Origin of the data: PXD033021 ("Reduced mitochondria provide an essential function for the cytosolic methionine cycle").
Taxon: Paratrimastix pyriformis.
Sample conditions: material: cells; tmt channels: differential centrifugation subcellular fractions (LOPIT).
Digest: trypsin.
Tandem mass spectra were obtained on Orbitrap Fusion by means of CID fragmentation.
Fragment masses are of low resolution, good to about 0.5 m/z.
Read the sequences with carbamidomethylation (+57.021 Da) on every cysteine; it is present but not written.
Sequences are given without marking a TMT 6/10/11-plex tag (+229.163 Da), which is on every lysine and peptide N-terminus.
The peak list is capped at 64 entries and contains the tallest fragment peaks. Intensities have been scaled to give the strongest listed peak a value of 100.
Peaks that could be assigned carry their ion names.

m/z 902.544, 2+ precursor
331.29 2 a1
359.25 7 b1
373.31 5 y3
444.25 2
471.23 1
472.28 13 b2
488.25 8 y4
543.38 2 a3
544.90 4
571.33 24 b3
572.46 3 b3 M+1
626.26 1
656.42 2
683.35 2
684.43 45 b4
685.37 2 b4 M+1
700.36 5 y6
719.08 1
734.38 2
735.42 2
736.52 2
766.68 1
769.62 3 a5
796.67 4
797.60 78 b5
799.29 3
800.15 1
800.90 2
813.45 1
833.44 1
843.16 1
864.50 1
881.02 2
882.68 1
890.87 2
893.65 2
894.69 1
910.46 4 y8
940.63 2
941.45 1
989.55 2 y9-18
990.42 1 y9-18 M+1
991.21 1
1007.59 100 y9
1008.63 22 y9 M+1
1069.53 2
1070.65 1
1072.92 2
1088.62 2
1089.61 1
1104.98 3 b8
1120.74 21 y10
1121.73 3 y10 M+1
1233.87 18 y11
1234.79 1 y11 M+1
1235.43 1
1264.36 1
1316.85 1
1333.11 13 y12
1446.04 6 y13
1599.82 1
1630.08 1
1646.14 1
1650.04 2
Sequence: EIVIIPPIPDDVVR [near certain]
Chemical formula: C81[13C]4H143N18[15N]O23; Calculated monoisotopic mass: 1803.0709 Da; Intensity explained: 86%; Cleavages seen: 9 of 13